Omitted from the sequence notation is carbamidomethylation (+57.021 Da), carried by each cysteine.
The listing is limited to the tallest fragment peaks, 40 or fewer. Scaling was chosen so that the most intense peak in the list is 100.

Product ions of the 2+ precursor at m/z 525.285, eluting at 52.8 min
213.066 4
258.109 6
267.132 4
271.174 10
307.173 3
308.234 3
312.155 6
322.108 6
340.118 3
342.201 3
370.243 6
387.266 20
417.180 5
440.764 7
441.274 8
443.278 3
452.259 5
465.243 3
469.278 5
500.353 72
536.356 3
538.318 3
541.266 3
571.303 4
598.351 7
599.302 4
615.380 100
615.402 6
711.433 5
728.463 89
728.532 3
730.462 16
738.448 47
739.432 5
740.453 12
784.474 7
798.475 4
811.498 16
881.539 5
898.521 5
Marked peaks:
b3-CH4SO 258.109
y2-NH3 271.174
b3 322.108
LDL internal 342.201
y3-NH3 370.243
y3 387.266
b4-H2O 417.180
y4 500.353
y5-NH3 598.351
b6-CH4SO 599.302
y5 615.380
y6-NH3 711.433
y6 728.463
y7-CH4SO 811.498
Possible peptides: {"SSM(+15.99)LDLVLR": "99%"}
PTMs: oxidation on M3 | Molecular formula: C44H80N12O15S | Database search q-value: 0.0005 | Source protein: Low-density lipoprotein receptor-related protein 2-like isoform X2 (LOC113072713, A0A6P6MYQ4) | Precursor neutral mass: 1048.555 Da | Residues the ladder does not order: S1-M3, V7-R9

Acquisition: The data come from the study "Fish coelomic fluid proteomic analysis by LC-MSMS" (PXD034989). Proteins were digested with trypsin. Recorded on timsTOF Pro.